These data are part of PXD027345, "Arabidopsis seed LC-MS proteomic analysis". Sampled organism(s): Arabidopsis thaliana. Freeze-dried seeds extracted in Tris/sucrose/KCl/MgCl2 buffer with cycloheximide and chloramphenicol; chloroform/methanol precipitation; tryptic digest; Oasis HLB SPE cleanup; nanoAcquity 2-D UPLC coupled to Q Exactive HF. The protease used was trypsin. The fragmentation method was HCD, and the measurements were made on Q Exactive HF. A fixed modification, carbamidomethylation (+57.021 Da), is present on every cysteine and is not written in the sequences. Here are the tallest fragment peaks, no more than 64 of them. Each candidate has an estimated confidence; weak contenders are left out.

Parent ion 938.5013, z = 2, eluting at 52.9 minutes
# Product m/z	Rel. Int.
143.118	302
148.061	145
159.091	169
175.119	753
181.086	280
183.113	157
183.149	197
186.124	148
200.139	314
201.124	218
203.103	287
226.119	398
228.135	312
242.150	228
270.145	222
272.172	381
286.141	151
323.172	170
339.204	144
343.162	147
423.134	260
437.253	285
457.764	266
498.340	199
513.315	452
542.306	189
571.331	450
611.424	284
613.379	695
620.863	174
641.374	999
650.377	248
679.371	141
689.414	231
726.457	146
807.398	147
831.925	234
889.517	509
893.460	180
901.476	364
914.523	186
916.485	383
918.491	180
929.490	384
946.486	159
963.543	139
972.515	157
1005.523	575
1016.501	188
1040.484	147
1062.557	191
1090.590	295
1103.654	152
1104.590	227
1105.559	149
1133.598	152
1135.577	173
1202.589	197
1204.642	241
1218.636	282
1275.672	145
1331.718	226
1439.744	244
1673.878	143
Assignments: {"a2+": 143.12, "y1+": 175.12, "y2+": 272.17, "y17-NH3++": 901.48, "precursor-H2O++": 929.49, "y9+": 1062.56, "y10+": 1133.60, "y11+": 1204.64, "y12+": 1275.67}
Candidates:
1. GLSLTEAAAYVVDQSVPR	90%
Modifications: none; Chemical formula: C82H134N22O28; Monoisotopic mass: 1874.9738 Da; Matched intensity: 17%; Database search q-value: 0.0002; Precursor neutral mass: 1874.988 Da; Residues the ladder does not order: G1-E6, Y10-V16